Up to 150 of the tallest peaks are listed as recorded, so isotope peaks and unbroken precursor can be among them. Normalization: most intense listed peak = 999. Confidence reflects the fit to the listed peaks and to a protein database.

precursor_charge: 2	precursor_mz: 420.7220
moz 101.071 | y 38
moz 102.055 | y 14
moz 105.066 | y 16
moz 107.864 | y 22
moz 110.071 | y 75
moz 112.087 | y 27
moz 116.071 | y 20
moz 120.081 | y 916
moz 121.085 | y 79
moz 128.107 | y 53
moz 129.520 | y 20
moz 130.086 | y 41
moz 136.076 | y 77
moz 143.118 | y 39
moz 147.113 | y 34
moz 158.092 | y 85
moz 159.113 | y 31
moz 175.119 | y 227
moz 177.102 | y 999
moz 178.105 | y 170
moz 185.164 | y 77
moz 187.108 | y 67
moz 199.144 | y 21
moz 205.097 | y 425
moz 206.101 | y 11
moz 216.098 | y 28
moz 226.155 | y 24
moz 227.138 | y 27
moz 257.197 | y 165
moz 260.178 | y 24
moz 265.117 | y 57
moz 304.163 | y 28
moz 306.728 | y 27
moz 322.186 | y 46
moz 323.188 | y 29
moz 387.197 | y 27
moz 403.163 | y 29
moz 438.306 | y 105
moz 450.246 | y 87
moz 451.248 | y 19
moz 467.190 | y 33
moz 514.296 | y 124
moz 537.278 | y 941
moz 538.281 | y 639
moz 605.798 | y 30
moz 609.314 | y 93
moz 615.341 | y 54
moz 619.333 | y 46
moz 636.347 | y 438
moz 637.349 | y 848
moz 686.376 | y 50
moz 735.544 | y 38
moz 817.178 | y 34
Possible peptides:
1. GFVSQFR (0.98)
Modified residues: none
Molecular formula: C39H57N11O10
Theoretical neutral mass: 839.4290 Da
Precursor error: +0.5 ppm
Share of listed intensity explained: 69%
Backbone bonds with an ion: 5 of 6
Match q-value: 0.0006
Protein match: Dynein-1, subspecies f (Dhc98D, Q9VAV5)
Position in protein: 1529-1535
Measured neutral mass: 839.429 Da
Stretches of unproven order: G1-F2
Ions assigned: 101.071: Imm-Q, 112.087: Imm-R-NH3, 120.081: Imm-F, 121.085: Imm-F isotope, 158.092: y1-NH3, 159.113: int. VS-CO, 175.119: y1, 177.102: a2, 178.105: a2 isotope, 187.108: int. VS, 205.097: b2, 206.101: b2 isotope, 216.098: int. SQ, 304.163: b3, 322.186: y2, 450.246: y3, 451.248: y3 isotope, 537.278: y4, 538.281: y4 isotope, 636.347: y5

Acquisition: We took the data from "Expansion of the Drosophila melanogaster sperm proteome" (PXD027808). The sample originates from Drosophila melanogaster. The sample: strain: w1118; material: sperm from seminal vesicles; time: 7 days old; medium: cornmeal medium. Proteins were digested with trypsin. The mass spectrometer was Q Exactive.